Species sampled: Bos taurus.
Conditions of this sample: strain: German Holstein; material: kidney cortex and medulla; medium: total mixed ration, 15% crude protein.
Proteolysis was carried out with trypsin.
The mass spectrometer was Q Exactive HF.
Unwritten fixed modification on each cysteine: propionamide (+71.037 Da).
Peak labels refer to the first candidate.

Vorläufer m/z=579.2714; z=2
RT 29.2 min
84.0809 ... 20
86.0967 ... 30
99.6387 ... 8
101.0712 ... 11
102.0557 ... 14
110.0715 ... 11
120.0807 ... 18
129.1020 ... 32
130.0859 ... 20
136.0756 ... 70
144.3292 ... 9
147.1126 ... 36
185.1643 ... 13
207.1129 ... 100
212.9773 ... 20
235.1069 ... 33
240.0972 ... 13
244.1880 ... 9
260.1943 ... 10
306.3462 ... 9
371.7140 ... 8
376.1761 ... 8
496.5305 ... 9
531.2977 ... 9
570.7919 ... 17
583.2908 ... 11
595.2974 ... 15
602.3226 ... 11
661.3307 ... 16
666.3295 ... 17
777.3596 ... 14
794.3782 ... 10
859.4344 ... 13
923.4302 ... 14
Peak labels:
y1 +K 147.1126
y2 +L 260.1943
y5 +GM[+15.9949]M 595.2974
y6 +A 666.3295
y8 +EQ 923.4302
b2 +AY 235.1069
y1-H2O 129.1020
y1-NH3 130.0859
y5-CH4SO 531.2977
y7-NH3 777.3596
y8-CH4SO 859.4344
a2 207.1129
imm. K-NH3 84.0809
imm. L/I 86.0967
imm. Q 101.0712
imm. E 102.0557
imm. Y 136.0756
Plausible peptides:
1. AYEQAGM[+15.9949]MLK 65%
2. AYEQAGMM[+15.9949]LK 30%
Taxon: Bos taurus | Precursor neutral mass: 1156.528 Da